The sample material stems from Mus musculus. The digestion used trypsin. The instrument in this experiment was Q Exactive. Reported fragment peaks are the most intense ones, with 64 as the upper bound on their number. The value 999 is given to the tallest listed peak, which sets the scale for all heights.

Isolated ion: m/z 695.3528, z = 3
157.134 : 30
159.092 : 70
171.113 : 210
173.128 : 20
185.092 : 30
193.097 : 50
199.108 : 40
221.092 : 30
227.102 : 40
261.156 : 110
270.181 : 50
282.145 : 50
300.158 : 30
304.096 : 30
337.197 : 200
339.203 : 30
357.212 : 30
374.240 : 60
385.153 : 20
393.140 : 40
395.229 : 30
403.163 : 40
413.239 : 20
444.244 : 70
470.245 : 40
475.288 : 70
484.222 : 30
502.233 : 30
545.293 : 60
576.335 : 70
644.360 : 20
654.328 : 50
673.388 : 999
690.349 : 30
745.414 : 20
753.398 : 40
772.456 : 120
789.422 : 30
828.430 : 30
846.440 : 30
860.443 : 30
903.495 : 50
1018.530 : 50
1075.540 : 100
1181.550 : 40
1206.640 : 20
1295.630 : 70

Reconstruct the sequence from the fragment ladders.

The precursor has m/z 695.3528 and charge 3+, which gives a neutral mass of 2083.037 Da.

Series: y; read from: C-terminus; start: water plus a proton (19.018):
y ion 261.156: +242.138 = a gap consistent with E + L/I, or K + N
y ion 374.240: +113.084 = L/I
y ion 475.288: +101.048 = T
y ion 576.335: +101.047 = T
y ion 673.388: +97.053 = P
y ion 772.456: +99.068 = V
y ion 903.495: +131.039 = M
y ion 1018.530: +115.035 = D
y ion 1075.540: +57.010 = G
y ion 1295.630: +220.090 = a gap consistent with G + Y
Beyond the last y ion, up to the whole peptide (MH+): 788.41 = residues not identified by this step

b series (read from the N-terminus; start 1.007, a proton):
b2 171.113: +170.106 = a gap consistent with A + V, or G + L/I
b3 270.181: +99.068 = V
b4 357.212: +87.031 = S
b ion 690.349: +333.137 = a gap consistent with F + W
b ion 789.422: +99.073 = V
b ion 846.440: +57.018 = G
b ion 1181.550: +335.110 = residues not identified by this step

Across the two ladders, b 846.440 to the complement of y 1075.540: 163.07 = Y

Reading, N- to C-terminus: <170.106>VS<333.137>VGYGDMVPTTL<242.138> (unresolved stretches are given as masses). L = Leu or Ile.

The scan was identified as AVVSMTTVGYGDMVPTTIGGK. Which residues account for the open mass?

170.106 Da is AV, whose residues add up to 170.106.
333.137 Da is MTT, whose residues add up to 333.136.
242.138 Da is GGK, whose residues add up to 242.138.
Calculated mass 2083.033 Da; observed 2083.037 Da.

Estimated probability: 0.99
Ions assigned: 261.16 = y3 | 374.24 = y4 | 475.29 = y5 | 576.34 = y6 | 673.39 = y7 | 337.20 = y7^2 | 772.46 = y8 | 903.50 = y9 | 1018.53 = y10 | 1075.54 = y11 | 1295.63 = y13 | 171.11 = b2 | 270.18 = b3 | 357.21 = b4 | 690.35 = b7 | 789.42 = b8 | 846.44 = b9 | 1181.55 = b12 | 339.20 = b4-H2O | 470.25 = b5-H2O | 828.43 = b9-H2O | 193.10 = int GY-CO | 199.11 = int PT | 221.09 = int GY | 282.15 = int PTT-H2O | 300.16 = int PTT | 304.10 = int GDM | 393.14 = int GYGD | 403.16 = int GDMV | 413.24 = int PTTI